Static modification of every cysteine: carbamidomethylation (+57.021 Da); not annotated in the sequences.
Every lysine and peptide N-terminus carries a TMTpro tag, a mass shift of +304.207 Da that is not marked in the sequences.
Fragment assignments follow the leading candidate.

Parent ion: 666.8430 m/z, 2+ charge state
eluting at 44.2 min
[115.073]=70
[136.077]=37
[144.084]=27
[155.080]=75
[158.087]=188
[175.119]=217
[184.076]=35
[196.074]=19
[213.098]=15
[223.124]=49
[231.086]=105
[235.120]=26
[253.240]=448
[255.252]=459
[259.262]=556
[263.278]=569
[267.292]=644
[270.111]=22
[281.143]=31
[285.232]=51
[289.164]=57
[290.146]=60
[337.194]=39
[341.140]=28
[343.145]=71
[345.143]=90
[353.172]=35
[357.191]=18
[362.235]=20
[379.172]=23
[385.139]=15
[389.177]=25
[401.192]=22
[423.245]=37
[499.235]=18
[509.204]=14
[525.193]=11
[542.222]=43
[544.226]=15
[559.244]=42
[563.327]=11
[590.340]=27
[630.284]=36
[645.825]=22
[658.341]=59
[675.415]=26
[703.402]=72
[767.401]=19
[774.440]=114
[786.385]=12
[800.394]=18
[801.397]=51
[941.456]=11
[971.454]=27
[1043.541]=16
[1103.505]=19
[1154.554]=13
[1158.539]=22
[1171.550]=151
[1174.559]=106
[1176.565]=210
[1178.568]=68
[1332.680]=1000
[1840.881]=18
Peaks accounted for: 1332.68 (prec); 175.12 (y1); 774.44 (b6); 703.40 (b5); 290.15 (y2); 542.22 (y5-NH3); 559.24 (y5); 630.28 (y6); 971.45 (y10); 675.42 (a5); 362.24 (b1); 800.39 (y8); 1043.54 (b9)
ID: GGNGLAPGDDR
Confidence: 0.90
Modified residues: only the fixed ones
Chemical formula: C48[13C]7H90N16[15N]2O20
Monoisotopic mass: 1331.6754 Da
Mass error: -3.0 ppm
Intensity explained: 26%
Cleavages seen: 6 of 10
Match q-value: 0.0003
Observed mass: 1331.671 Da

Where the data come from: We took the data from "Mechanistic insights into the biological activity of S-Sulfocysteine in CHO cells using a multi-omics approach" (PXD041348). Sample species: Cricetulus griseus. For digestion, trypsin was used. Mass spectrometer: timsTOF Pro.